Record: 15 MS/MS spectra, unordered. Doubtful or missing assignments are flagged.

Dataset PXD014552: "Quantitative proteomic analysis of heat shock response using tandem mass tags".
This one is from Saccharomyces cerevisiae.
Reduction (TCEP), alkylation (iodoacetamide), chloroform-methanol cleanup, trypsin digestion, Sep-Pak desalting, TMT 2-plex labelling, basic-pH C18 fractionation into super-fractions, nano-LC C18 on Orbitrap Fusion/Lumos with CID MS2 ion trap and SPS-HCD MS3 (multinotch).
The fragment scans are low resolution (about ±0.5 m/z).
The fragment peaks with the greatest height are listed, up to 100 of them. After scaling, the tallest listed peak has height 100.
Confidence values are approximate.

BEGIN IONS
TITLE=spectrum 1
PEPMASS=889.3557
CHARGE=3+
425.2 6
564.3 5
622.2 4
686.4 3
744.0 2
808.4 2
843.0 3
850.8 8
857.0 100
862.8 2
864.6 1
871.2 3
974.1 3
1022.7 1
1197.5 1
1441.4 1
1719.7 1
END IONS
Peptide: unknown

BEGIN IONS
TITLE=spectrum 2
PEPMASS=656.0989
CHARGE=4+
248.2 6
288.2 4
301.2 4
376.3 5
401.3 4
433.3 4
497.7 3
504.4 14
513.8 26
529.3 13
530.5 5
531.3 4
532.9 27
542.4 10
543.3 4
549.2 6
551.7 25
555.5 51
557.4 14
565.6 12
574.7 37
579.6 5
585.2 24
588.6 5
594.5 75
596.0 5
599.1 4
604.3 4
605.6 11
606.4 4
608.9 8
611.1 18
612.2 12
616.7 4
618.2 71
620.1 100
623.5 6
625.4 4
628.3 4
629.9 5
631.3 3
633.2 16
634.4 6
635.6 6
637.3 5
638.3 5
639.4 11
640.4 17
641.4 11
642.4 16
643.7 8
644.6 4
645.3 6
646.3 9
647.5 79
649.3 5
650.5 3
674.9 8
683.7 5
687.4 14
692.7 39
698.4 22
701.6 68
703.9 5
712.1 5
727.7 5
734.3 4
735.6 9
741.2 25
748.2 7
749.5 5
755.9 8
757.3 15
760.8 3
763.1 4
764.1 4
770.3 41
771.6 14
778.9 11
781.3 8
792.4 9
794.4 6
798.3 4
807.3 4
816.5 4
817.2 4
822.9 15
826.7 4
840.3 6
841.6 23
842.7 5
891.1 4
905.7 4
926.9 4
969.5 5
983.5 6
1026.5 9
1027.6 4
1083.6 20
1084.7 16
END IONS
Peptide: (+229.16)-TLSNT(+79.97)ISNVDAIAGGQLSGHK(+229.16) (tentative) / (+229.16)-TLSNTIS(+79.97)NVDAIAGGQLSGHK(+229.16) (doubtful)
Identified fragments for the leading candidate:
376.3,y1
532.9,y14³⁺
542.4,y9²⁺
634.4,y11²⁺
639.4,y4-H2O
640.4,y4-NH3
645.3,b4
770.3,y5 or b12²⁺
1026.5,b7 or b18²⁺
1083.6,y9
1084.7,y9 isotope

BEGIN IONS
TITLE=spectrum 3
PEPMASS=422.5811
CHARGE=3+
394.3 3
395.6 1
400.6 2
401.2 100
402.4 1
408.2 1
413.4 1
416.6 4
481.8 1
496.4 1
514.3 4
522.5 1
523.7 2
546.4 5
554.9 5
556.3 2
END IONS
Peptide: none found

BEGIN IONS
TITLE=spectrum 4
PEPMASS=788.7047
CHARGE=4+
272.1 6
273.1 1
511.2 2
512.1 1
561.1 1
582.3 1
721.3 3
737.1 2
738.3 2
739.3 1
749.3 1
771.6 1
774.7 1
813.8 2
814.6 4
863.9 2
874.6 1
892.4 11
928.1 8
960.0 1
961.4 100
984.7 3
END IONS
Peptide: no reliable match

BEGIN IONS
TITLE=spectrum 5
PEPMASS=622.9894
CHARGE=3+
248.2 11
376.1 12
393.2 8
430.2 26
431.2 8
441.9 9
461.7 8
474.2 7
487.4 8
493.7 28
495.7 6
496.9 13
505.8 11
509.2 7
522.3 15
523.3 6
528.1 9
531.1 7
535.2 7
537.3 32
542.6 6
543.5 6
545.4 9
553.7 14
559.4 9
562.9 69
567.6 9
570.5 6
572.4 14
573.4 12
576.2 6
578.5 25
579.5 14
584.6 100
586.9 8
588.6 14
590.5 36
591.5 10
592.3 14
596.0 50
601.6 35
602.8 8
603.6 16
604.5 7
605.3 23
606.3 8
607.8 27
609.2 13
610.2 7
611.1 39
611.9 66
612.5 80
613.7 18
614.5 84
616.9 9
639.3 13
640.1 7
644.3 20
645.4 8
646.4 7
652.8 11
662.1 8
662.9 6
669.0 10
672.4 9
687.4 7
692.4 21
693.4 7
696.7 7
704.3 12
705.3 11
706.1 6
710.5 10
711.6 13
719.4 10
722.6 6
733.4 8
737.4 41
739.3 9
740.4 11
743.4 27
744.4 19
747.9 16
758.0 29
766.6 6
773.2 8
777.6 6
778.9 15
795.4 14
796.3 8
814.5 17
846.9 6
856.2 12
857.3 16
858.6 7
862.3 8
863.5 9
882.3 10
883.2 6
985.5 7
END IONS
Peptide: (+229.16)-LSTIVNQSS(+79.97)PTPASR (tentative) / (+229.16)-LSTIVNQSSPT(+79.97)PASR (tentative)
Identified fragments for the leading candidate:
430.2,y4 or b2
441.9,y8²⁺
505.8,y9²⁺
537.3,b8²⁺
562.9,y10²⁺
590.5,precursor-H3PO4³⁺
612.5,y11²⁺
644.3,b4
645.4,b4 isotope
669.0,b10²⁺ or y12²⁺
710.5,b11-H2O²⁺ or y13-H2O²⁺
719.4,y13²⁺ or b11²⁺
743.4,b5
846.9,b14²⁺
882.3,y8
883.2,y8 isotope
985.5,b7

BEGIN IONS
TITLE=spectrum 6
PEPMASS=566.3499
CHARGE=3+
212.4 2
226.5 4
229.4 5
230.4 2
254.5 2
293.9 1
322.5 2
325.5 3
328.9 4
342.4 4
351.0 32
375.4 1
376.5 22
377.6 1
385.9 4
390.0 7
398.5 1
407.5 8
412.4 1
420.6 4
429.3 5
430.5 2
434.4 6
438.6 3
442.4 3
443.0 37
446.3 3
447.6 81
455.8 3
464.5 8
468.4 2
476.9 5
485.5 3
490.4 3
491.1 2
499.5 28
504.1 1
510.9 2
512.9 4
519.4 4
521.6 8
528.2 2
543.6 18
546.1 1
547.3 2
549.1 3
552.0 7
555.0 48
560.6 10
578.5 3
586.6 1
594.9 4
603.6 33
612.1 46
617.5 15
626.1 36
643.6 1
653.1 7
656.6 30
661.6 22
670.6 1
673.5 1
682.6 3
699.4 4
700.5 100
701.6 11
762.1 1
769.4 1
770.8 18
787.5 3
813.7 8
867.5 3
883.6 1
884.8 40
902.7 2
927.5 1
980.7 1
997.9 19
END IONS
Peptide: (+229.16)-K(+229.16)ILNS(+79.97)LNK(+229.16) (fairly confident)
Matched intensity: 48%
Order not fixed by the main ion series: K1-I2, L6-N7
Identified fragments:
351.0,b2²⁺
376.5,y1
377.6,y1 isotope
385.9,y4²⁺
407.5,b3²⁺
443.0,y5²⁺
464.5,b4²⁺
499.5,y6²⁺
560.6,precursor-H2O³⁺
603.6,y3
661.6,b7²⁺
700.5,b2
701.6,b2 isotope
770.8,y4
813.7,b3
884.8,y5
997.9,y6

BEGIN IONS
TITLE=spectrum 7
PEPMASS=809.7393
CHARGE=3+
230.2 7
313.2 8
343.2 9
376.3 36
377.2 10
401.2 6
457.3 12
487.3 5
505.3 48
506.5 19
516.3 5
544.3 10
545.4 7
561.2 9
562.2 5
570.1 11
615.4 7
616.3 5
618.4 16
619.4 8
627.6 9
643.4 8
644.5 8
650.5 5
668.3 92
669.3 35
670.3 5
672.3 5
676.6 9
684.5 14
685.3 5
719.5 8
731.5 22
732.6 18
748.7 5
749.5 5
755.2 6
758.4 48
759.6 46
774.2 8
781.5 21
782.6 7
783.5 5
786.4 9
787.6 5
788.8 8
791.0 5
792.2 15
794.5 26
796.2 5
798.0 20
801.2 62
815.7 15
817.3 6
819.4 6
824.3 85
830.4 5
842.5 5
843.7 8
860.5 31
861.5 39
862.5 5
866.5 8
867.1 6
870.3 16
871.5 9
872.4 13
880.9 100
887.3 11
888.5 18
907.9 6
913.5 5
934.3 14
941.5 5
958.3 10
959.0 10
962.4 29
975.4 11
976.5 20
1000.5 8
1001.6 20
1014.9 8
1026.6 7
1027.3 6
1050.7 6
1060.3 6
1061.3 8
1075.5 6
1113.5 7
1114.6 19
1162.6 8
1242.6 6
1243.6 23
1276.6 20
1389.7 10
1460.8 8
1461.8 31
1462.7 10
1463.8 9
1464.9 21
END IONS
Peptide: none found

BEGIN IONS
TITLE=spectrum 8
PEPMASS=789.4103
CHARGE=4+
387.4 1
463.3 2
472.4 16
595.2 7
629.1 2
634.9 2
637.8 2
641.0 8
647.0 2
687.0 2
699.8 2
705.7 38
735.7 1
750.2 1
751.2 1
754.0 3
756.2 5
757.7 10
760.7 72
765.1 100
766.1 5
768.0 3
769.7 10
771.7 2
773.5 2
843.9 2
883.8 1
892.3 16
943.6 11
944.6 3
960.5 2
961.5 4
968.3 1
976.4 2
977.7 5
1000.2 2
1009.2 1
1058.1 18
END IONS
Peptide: no peptide assigned

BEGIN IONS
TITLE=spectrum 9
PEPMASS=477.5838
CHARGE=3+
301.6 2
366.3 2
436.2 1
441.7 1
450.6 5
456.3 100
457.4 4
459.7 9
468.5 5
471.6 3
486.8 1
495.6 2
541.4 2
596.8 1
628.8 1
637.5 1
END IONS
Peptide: unidentified

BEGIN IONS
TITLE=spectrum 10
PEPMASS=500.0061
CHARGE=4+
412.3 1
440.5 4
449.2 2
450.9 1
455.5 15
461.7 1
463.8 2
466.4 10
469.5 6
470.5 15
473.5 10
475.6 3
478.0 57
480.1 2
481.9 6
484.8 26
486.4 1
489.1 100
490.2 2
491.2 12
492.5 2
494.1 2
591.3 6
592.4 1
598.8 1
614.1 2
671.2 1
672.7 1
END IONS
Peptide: no reliable match

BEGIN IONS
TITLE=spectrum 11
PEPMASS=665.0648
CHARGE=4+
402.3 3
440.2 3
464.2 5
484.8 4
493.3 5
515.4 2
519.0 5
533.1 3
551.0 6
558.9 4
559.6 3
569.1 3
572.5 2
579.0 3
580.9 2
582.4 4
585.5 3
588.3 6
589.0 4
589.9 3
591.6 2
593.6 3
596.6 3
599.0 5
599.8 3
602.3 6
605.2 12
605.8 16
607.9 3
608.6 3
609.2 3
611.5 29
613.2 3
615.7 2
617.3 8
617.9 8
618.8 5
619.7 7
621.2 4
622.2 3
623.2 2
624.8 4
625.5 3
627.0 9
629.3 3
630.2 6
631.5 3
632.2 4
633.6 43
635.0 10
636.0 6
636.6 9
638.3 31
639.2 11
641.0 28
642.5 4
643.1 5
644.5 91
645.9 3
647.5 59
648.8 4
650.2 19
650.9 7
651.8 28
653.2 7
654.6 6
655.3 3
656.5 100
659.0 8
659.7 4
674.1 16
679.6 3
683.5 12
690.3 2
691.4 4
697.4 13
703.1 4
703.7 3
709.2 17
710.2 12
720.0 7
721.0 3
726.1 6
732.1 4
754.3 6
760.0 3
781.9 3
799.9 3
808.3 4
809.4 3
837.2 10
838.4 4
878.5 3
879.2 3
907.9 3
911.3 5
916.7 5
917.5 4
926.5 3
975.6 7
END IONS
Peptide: (+229.16)-RSDSGVHS(+79.97)PITDNSSVASSTTSR (doubtful) / (+229.16)-RSDSGVHSPITDNSS(+79.97)VASSTTSR (doubtful) / (+229.16)-RSDSGVHSPITDNS(+79.97)SVASSTTSR (doubtful) / (+229.16)-RSDSGVHSPIT(+79.97)DNSSVASSTTSR (doubtful)
Identified fragments for the leading candidate:
464.2,y4
588.3,b3
638.3,y6
639.2,y6 isotope
641.0,precursor-H3PO4⁴⁺
656.5,y13²⁺
709.2,y7
808.3,y8

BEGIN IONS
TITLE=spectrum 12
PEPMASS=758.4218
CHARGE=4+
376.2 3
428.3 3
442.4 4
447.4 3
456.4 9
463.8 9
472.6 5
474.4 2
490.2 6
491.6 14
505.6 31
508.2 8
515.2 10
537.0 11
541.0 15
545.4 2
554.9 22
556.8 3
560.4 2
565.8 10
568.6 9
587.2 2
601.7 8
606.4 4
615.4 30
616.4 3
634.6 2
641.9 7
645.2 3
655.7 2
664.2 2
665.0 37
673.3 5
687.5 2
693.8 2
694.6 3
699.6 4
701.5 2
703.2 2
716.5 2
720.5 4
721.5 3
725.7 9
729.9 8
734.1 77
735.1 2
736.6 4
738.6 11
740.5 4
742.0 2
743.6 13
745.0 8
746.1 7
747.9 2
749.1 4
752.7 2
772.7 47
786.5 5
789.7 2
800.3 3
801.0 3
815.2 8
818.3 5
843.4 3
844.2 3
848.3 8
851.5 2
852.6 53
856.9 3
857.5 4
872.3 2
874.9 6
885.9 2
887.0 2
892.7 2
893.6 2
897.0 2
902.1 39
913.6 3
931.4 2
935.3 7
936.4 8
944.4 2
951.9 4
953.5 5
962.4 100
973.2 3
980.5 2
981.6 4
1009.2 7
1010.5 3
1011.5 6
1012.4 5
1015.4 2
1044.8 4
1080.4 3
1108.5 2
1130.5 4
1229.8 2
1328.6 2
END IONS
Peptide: (+229.16)-RGS(+79.97)VYHVPLNIVQADAVRDALAK(+229.16) (fairly confident) / (+229.16)-RGSVY(+79.97)HVPLNIVQADAVRDALAK(+229.16) (doubtful)
Matched intensity: 38%
Order not fixed by the main ion series: R1-V7, P8-I11, V12-A14, A16-A20
Identified fragments for the leading candidate:
376.2,y1
447.4,y2
456.4,b6-H3PO4²⁺
505.6,b6²⁺ or b7-H3PO4²⁺
537.0,y8²⁺
554.9,b7²⁺
560.4,y3
565.8,y14-H2O³⁺
615.4,b14³⁺
734.1,precursor-H3PO4⁴⁺
743.6,y12²⁺
848.3,y14-H2O²⁺
962.4,y16²⁺
1010.5,b7-H3PO4
1108.5,b7

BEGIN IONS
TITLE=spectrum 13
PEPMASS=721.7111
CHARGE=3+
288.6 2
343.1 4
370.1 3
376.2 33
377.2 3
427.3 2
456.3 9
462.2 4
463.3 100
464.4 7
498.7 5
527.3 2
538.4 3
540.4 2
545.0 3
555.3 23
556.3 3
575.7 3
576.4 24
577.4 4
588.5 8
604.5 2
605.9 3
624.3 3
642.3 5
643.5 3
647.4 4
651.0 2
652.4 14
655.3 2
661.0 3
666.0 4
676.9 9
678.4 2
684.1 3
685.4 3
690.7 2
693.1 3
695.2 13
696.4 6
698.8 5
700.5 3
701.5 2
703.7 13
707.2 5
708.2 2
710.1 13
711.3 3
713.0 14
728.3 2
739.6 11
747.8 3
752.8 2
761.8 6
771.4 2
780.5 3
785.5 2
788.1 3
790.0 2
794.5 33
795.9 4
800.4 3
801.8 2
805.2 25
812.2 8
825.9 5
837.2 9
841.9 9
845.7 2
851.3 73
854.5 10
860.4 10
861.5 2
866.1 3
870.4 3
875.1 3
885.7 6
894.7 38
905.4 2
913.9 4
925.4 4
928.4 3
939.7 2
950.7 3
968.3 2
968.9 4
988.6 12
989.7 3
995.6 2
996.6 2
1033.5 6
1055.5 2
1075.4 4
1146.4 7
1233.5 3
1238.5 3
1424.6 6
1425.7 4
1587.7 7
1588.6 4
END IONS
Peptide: (+229.16)-SLSGM(+15.99)PS(+79.97)PIYQTLSK(+229.16) (tentative) / (+229.16)-SLSGM(+15.99)PSPIYQT(+79.97)LSK(+229.16) (tentative)
Identified fragments for the leading candidate:
376.2,y1
377.2,y1 isotope
463.3,y2
464.4,y2 isotope
576.4,y3
577.4,y3 isotope
624.3,y9-H3PO4²⁺
695.2,b11-H3PO4²⁺
713.0,y10-H2O²⁺
794.5,b12²⁺
800.4,b6-H2O
841.9,b13-H2O²⁺
851.3,b13²⁺
875.1,y14-H3PO4²⁺
894.7,b14²⁺
1587.7,b12
1588.6,b12 isotope

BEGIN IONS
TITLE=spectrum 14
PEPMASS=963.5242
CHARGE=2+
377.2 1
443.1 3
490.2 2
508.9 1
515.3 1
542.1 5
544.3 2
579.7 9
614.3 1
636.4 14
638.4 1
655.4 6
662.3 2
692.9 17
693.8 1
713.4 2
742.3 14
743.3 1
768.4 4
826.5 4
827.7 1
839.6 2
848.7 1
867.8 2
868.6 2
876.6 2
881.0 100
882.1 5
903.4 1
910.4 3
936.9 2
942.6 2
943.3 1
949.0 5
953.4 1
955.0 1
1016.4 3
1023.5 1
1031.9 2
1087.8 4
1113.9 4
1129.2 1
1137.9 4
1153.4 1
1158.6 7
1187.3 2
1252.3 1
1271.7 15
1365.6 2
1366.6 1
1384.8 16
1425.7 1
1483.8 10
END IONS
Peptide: (+229.16)-FK(+229.16)LTS(+79.97)RLVTS(+79.97)R (doubtful) / (+229.16)-FK(+229.16)LT(+79.97)SRLVTS(+79.97)R (doubtful) / (+229.16)-FK(+229.16)LTS(+79.97)RLVT(+79.97)SR (doubtful) / (+229.16)-FK(+229.16)LT(+79.97)SRLVT(+79.97)SR (doubtful)
Identified fragments for the leading candidate:
443.1,y3
542.1,y4
636.4,b6²⁺
655.4,y5
692.9,b7²⁺
713.4,y6-H3PO4
742.3,b8²⁺
876.6,b10²⁺
1271.7,b6
1384.8,b7
1483.8,b8

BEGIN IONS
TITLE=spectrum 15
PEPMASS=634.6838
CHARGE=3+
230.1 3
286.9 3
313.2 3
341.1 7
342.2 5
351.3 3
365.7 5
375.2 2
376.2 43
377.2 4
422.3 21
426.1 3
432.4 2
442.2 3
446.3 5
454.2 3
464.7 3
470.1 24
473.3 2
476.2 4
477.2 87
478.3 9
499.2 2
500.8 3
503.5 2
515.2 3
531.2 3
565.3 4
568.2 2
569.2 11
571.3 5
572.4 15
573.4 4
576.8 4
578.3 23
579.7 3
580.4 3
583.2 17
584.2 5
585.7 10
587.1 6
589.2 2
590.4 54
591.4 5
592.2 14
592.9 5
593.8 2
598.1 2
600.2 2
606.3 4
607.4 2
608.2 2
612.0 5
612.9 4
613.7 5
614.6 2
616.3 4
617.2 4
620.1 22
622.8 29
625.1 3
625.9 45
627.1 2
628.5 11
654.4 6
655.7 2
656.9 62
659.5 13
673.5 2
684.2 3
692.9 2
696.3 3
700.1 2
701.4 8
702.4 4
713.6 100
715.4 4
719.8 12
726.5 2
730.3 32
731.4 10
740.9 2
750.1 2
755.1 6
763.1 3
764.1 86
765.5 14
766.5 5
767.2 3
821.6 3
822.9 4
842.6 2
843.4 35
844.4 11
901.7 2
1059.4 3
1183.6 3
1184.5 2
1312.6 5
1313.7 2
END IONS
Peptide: (+229.16)-QS(+79.97)PVPNHSRLTK(+229.16) (fairly confident)
Matched intensity: 44%
Order not fixed by the main ion series: Q1-R9
Identified fragments:
376.2,y1
377.2,y1 isotope
477.2,y2
478.3,y2 isotope
572.4,y3-H2O
590.4,y3
656.9,b9²⁺
713.6,b10²⁺
764.1,b11²⁺
1312.6,b9
1313.7,b9 isotope